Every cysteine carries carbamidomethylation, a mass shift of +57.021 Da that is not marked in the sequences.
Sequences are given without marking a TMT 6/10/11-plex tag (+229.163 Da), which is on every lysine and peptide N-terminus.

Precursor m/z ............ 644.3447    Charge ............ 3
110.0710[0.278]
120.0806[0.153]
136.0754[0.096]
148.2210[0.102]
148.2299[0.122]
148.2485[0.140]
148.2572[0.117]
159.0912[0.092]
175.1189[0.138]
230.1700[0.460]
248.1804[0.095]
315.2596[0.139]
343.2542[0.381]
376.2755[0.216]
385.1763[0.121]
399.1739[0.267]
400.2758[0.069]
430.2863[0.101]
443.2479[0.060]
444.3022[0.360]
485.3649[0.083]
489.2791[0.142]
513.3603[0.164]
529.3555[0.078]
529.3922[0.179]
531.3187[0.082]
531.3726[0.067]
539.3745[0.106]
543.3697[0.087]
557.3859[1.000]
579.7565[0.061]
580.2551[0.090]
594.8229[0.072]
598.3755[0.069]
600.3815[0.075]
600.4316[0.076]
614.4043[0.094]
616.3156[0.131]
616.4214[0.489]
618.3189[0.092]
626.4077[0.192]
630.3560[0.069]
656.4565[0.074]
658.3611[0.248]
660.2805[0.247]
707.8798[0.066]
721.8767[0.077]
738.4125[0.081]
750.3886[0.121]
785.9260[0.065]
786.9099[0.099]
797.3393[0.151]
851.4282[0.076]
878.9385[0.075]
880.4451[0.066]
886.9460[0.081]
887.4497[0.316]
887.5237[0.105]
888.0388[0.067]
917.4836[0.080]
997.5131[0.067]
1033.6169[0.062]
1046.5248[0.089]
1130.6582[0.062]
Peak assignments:
W immonium	159.0912
y1	175.1189
intact tag	230.1700
y5	489.2791
b3	616.3156
y6	618.3189
y11^2	658.3611
b9^2	721.8767
b10^2	750.3886
y13^2	786.9099
y8	917.4836
b6-NH3	997.5131
y9	1046.5248
Assignment: EQELREWIEGVTGR
Est. probability: 0.99
Modifications: only the fixed ones | Elemental formula: C81[13C]4H136N23[15N]O27 | Precursor error: +0.6 ppm | Bonds covered: 8 of 13 | From protein: Calponin (CNN1, A0ABI7ZW27) | Location: 54-67 | Neutral mass: 1930.012 Da

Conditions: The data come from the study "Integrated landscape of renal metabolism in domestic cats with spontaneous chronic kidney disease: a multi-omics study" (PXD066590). This one is from Felis catus. The sample: material: kidney medulla. The proteins had been digested by trypsin. The data come from Orbitrap Fusion Lumos.